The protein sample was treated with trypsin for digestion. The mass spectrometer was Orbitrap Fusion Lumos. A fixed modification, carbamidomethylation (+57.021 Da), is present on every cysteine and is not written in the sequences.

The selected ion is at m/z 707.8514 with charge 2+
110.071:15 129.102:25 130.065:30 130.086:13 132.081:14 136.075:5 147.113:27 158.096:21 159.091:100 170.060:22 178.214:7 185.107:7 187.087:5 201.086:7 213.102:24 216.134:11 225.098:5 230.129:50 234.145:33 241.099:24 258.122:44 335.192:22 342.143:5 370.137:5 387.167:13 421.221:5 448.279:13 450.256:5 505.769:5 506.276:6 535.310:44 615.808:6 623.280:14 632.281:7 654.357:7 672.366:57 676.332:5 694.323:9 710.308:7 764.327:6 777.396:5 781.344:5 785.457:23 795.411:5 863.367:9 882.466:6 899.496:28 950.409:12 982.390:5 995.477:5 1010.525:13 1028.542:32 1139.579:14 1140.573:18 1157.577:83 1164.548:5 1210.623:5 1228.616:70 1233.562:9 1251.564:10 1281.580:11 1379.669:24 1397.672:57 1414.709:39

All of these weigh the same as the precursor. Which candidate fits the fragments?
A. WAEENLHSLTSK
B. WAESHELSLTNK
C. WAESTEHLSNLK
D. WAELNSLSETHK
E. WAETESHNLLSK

Option A.

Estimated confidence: firm
Assignments: y1+ +K 147.113; y2+ +S 234.145; y3+ +T 335.192; y4+ +L 448.279; y5+ +S 535.310; y6+ +H 672.366; y7+ +L 785.457; y8+ +N 899.496; y8++ 450.256; y9+ +E 1028.542; y10+ +E 1157.577; y11+ +A 1228.616; b2+ +WA 258.122; b3+ +E 387.167; y1-H2O+ 129.102; y1-NH3+ 130.086; y2-H2O+ 216.134; y6-H2O+ 654.357; y8-NH3+ 882.466; y9-H2O+ 1010.525; y9-H2O++ 505.769; y10-H2O+ 1139.579; y11-H2O+ 1210.623; b7-NH3+ 863.367; b8-NH3+ 950.409; b10-NH3+ 1164.548; b11-NH3+ 1251.564; a2+ 230.129; internal-AE 201.086; internal-HS 225.098; imm. H 110.071; imm. W 159.091; y10-H2O+ M+1 1140.573